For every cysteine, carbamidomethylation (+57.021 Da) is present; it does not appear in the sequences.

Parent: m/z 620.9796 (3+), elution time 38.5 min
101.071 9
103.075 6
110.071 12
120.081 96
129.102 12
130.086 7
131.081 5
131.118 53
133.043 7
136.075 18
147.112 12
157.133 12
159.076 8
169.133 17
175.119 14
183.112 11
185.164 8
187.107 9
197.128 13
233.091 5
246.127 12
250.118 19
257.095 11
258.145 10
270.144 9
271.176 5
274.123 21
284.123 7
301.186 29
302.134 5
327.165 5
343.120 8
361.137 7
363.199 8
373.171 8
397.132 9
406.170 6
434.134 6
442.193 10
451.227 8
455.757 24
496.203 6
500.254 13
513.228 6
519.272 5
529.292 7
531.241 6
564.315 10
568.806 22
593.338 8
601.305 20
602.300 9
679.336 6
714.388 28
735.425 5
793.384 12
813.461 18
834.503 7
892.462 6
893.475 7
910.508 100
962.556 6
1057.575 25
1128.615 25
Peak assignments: 175.119 (y(1)) | 363.199 (y(3)) | 500.254 (y(4)) | 601.305 (y(5)) | 714.388 (y(6)) | 813.461 (y(7)) | 910.508 (y(8)) | 455.757 (y(8) 2+) | 1057.575 (y(9)) | 529.292 (y(9) 2+) | 1128.615 (y(10)) | 274.123 (b(2)) | 793.384 (b(15) 2+) | 893.475 (y(8)-NH3) | 246.127 (a(2)) | 131.081 (internal-SA-CO) | 159.076 (internal-SA) | 169.133 (internal-PV-CO) | 187.107 (internal-SV) | 197.128 (internal-PV) | 258.145 (internal-SVA) | 284.123 (internal-DSV-H2O) | 302.134 (internal-DSV) | 361.137 (internal-SADS) | 373.171 (internal-ADSV) | 434.134 (internal-CSAD) | 110.071 (imm(H)) | 120.081 (imm(F)) | 133.043 (imm(C(cam)))
Suggested sequence: LCSADSVAFPVLTHSTR [confident]
Modifications: only the fixed ones; Error: -1.6 ppm; Share of listed intensity explained: 59%; Backbone bonds with an ion: 11 of 16; Source protein: GTPase-activating protein and VPS9 domain-containing protein 1 (GAPVD1, Q14C86); Species: Homo sapiens; Observed mass: 1859.917 Da; Residues whose order the peaks leave open: L1-C2, S3-V7

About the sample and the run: The sample originates from Homo sapiens. The sample: run type: fraction series; strain: HCCLM3; material: cells; health: hepatocellular carcinoma; method: Q Exactive, data-dependent LC-MS/MS. Fragmentation by HCD.